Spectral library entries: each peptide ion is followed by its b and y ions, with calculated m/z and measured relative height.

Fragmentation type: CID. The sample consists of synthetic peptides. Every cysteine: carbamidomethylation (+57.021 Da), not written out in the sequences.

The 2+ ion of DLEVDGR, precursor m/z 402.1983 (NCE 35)
    175.119=1 "y1"
    223.622=1 "y4++"
    229.118=44 "b2"
    232.140=6 "y2"
    288.143=3 "y5++"
    344.685=2 "y6++"
    347.167=22 "y3"
    358.161=27 "b3"
    446.236=56 "y4"
    457.229=10 "b4"
    572.256=2 "b5"
    575.278=100 "y5"
    629.278=1 "b6"
    688.362=1 "y6"

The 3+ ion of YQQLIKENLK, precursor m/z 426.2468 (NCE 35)
    147.113=15 "y1"
    252.145=1 "y4++"
    260.197=1 "y2"
    292.129=18 "b2"
    316.192=7 "y5++"
    372.734=6 "y6++"
    374.240=3 "y3"
    429.276=1 "y7++"
    452.250=1 "b7++"
    493.306=100 "y8++"
    503.282=9 "y4"
    509.272=2 "b8++"
    533.272=6 "b4"
    557.335=41 "y9++"
    565.814=1 "b9++"
    631.377=11 "y5"
    646.356=3 "b5"
    744.461=3 "y6"
    774.451=1 "b6"
    857.545=1 "y7"
    903.493=1 "b7"
    985.604=1 "y8"
    1017.536=1 "b8"

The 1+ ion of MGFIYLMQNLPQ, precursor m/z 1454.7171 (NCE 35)
    471.256=1 "y4"
    599.315=1 "y5"
    612.285=1 "b5"
    725.369=2 "b6"
    730.355=1 "y6"
    843.439=1 "y7"
    856.410=2 "b7"
    984.468=4 "b8"
    1006.503=1 "y8"
    1098.511=9 "b9"
    1119.587=1 "y9"
    1211.595=100 "b10"
    1266.655=1 "y10"
    1308.648=2 "b11"
    1323.677=1 "y11"

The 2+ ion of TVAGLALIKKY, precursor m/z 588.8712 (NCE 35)
    182.081=5 "y1"
    201.123=16 "b2"
    272.160=4 "b3"
    310.176=24 "y2"
    329.182=4 "b4"
    332.723=1 "y5++"
    368.242=1 "y6++"
    434.287=1 "b9++"
    438.271=22 "y3"
    442.266=6 "b5"
    453.295=8 "y8++"
    488.813=100 "y9++"
    513.303=4 "b6"
    538.347=9 "y10++"
    551.355=20 "y4"
    626.387=9 "b7"
    664.439=17 "y5"
    735.476=32 "y6"
    739.471=14 "b8"
    848.560=6 "y7"
    867.566=9 "b9"
    905.582=20 "y8"
    976.619=52 "y9"
    995.661=12 "b10"
    1075.687=1 "y10"

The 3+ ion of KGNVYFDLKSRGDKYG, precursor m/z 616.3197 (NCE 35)
    184.102=1 "y3++"
    186.124=1 "b2"
    200.121=1 "b4++"
    239.103=10 "y2"
    270.127=1 "y5++"
    300.167=1 "b3"
    348.177=1 "y6++"
    355.187=1 "b6++"
    367.198=10 "y3"
    391.693=3 "y7++"
    399.235=3 "b4"
    455.741=4 "y8++"
    469.243=2 "b8++"
    482.225=2 "y4"
    512.283=83 "y9++"
    533.290=2 "b9++"
    539.246=3 "y5"
    562.298=5 "b5"
    569.796=8 "y10++"
    576.806=2 "b10++"
    643.330=8 "y11++"
    654.857=5 "b11++"
    683.367=1 "b12++"
    695.347=2 "y6"
    709.367=2 "b6"
    724.862=39 "y12++"
    740.881=39 "b13++"
    774.396=11 "y13++"
    782.379=14 "y7"
    804.928=53 "b14++"
    824.394=62 "b7"
    831.418=16 "y14++"
    859.928=100 "y15++"
    886.460=1 "b15++"
    910.474=5 "y8"
    937.478=5 "b8"
    1023.558=3 "y9"
    1065.573=1 "b9"
    1138.585=2 "y10"
    1152.605=1 "b10"
    1285.654=1 "y11"
    1448.717=1 "y12"
    1480.754=1 "b13"
    1547.785=1 "y13"

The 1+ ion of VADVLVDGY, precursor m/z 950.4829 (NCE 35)
    286.140=10 "b3"
    354.130=8 "y3"
    385.208=17 "b4"
    453.198=18 "y4"
    498.292=97 "b5"
    566.282=24 "y5"
    597.361=100 "b6"
    665.350=7 "y6"
    712.388=69 "b7"
    769.409=54 "b8"
    780.377=4 "y7"
    851.415=1 "y8"

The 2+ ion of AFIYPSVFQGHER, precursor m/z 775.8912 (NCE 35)
    219.113=2 "b2"
    304.162=2 "y2"
    332.197=16 "b3"
    441.220=3 "y3"
    480.238=2 "y8++"
    495.260=5 "b4"
    498.242=9 "y4"
    528.765=55 "y9++"
    592.313=2 "b5"
    610.296=44 "y10++"
    624.314=1 "b11++"
    626.300=4 "y5"
    666.838=14 "y11++"
    679.345=2 "b6"
    740.373=6 "y12++"
    773.369=1 "y6"
    872.437=4 "y7"
    925.482=2 "b8"
    959.469=6 "y8"
    1053.540=3 "b9"
    1056.522=100 "y9"
    1110.562=1 "b10"
    1219.585=14 "y10"
    1247.621=2 "b11"
    1332.670=3 "y11"
    1376.663=4 "b12"

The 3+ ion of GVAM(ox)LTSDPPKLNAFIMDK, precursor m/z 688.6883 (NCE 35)
    197.094=1 "y3++"
    228.134=3 "b3"
    262.140=1 "y2"
    327.170=1 "y5++"
    375.170=6 "b4"
    393.180=3 "y3"
    476.252=3 "y8++"
    488.254=11 "b5"
    506.264=4 "y4"
    540.299=4 "y9++"
    557.284=8 "b11++"
    588.826=9 "y10++"
    589.301=11 "b6"
    637.352=100 "y11++"
    653.333=19 "y5"
    676.333=60 "b7"
    694.866=2 "y12++"
    706.366=5 "b14++"
    724.370=7 "y6"
    738.382=17 "y13++"
    788.906=55 "y14++"
    791.360=22 "b8"
    836.442=7 "b16++"
    838.413=9 "y7"
    845.448=26 "y15++"
    888.413=6 "b9"
    901.963=12 "b17++"
    918.965=22 "y16++"
    951.497=8 "y8"
    954.484=61 "y17++"
    959.476=12 "b18++"
    985.466=3 "b10"
    1004.018=3 "y18++"
    1079.592=1 "y9"
    1176.645=1 "y10"
    1273.697=1 "y11"
    1340.688=1 "b13"
    1388.724=1 "y12"
    1576.804=1 "y14"